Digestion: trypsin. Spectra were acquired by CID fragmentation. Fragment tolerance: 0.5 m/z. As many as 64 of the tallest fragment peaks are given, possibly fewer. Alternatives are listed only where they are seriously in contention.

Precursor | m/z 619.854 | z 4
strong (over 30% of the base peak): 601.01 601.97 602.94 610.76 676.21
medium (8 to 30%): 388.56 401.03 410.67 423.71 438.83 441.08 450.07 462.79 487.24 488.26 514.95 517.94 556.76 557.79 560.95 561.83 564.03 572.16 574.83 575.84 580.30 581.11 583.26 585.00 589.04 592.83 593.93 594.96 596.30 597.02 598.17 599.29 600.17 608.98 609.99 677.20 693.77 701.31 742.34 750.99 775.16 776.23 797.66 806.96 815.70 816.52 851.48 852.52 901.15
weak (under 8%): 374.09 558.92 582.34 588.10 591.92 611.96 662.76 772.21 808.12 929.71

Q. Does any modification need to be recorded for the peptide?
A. Yes. Mods: cyclisation to pyroglutamate on the N-terminus.

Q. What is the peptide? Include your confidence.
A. [Gln->pyro-Glu]-QKPLLIVAEDVDSEALATLILNK
ID confidence: 99%
Competing matches: none

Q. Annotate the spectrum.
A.
y3: 374.09
y4: 487.24
b6: 676.21
b6 M+1: 677.20
y6: 701.31
y16++: 851.48
y17++: 901.15

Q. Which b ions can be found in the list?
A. b6.

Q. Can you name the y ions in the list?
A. y3, y4, y6, y16 and y17.

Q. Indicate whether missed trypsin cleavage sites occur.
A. No.